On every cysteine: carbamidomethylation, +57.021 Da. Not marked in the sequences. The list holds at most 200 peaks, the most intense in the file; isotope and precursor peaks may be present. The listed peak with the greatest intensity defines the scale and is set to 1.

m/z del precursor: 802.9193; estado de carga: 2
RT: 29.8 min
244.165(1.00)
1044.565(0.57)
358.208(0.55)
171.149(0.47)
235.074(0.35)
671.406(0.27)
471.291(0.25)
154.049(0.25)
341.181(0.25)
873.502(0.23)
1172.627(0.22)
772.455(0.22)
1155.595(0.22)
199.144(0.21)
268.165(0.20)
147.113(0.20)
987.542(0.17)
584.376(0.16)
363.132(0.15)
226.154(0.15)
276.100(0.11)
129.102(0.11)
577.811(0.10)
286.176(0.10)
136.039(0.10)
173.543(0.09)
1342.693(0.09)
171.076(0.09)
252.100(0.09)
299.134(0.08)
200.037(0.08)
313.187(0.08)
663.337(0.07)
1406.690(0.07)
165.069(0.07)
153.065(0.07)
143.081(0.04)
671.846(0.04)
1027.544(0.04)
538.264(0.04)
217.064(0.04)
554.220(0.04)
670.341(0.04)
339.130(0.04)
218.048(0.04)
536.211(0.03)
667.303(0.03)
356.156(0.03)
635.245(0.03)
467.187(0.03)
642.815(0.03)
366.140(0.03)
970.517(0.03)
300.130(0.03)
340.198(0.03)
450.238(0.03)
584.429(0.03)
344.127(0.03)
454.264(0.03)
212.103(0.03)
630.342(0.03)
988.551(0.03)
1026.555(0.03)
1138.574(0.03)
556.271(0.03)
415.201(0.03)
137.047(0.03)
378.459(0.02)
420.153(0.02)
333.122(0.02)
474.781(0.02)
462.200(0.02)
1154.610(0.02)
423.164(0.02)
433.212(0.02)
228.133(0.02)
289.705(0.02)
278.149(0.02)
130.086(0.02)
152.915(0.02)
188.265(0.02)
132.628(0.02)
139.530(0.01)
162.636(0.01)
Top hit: VVSM[+15.9949]QGNTTSIINPK 99%
Chemical formula: C67H117N19O24S
Explained intensity: 78%
Bonds covered: 13 of 14
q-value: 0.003
Species: Homo sapiens
Precursor neutral mass: 1603.824 Da
Peaks accounted for: 147.113 y1; 244.165 y2; 358.208 y3; 471.291 y4; 584.376 y5; 671.406 y6; 772.455 y7; 873.502 y8; 987.542 y9; 1044.565 y10; 1172.627 y11; 1406.690 y13; 199.144 b2; 286.176 b3; 433.212 b4; 129.102 y1-H2O; 130.086 y1-NH3; 226.154 y2-H2O; 340.198 y3-H2O; 341.181 y3-NH3; 454.264 y4-NH3; 970.517 y9-NH3; 1026.555 y10-H2O; 1027.544 y10-NH3; 1154.610 y11-H2O; 1155.595 y11-NH3; 577.811 y11-H2O²⁺; 1342.693 y13-CH4SO; 268.165 b3-H2O; 415.201 b4-H2O; 171.149 a2; 212.103 int. NP; 217.064 int. SM[+15.9949]-H2O; 228.133 int. IN; 235.074 int. SM[+15.9949]; 276.100 int. M[+15.9949]Q; 300.130 int. QGN; 333.122 int. M[+15.9949]QG; 363.132 int. SM[+15.9949]Q; 420.153 int. SM[+15.9949]QG; 462.200 int. VSM[+15.9949]Q; 988.551 y9 isotope

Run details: The sample was sourced from Homo sapiens. Purified KIF1C-GFP (with or without PTPN21-FERM) crosslinked with BS3 or EDC/sulfo-NHS, quenched, reduced, alkylated, trypsin digested, C18 stage-tip desalted; nano LC-MS/MS on Orbitrap Fusion, HCD, top speed mode. Sample details: material: purified recombinant KIF1C-GFP with PTPN21 FERM domain; treatment: PTPN21 FERM domain; salt: 150 mM NaCl. Proteins were digested with trypsin. Spectra were acquired on Orbitrap Fusion.